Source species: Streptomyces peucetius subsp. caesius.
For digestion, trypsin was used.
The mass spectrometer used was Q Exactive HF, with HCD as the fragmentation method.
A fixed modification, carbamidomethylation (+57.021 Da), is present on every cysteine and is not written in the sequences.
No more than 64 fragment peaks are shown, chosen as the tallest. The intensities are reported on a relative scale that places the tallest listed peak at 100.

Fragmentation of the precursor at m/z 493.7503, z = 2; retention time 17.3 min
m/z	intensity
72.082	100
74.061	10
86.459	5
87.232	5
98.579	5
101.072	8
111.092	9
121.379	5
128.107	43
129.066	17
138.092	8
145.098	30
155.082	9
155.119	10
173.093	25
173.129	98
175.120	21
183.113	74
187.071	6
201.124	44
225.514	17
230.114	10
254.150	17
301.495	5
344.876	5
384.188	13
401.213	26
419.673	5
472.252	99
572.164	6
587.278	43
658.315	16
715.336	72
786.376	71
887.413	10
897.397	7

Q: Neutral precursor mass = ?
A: By the relation M = (m/z − 1.00728) × 2, M is 985.486 Da.

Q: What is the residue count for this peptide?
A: 10 amino acid residues.

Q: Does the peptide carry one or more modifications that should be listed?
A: No, none to report.

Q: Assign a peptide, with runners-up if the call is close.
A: VTAGADAPER
Match confidence: 0.99

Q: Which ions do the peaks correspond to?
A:
ion	m/z
imm V	72.08
imm T	74.06
internal AG-CO	101.07
internal AG	129.07
internal TA-CO	145.10
internal TA-H2O	155.08
internal TA	173.09
a2	173.13
y1	175.12
b2-H2O	183.11
internal AD	187.07
b2	201.12
internal TAG	230.11
b3-H2O	254.15
y3-NH3	384.19
y3	401.21
y4	472.25
y5	587.28
y6	658.32
y7	715.34
y8	786.38

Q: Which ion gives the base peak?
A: m/z 72.082 = imm V; the immonium ion of valine.

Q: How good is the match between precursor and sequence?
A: m/z (calc) = 493.7487; error = +3.2 ppm.

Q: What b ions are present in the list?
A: b2.

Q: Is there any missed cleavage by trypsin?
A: No, none.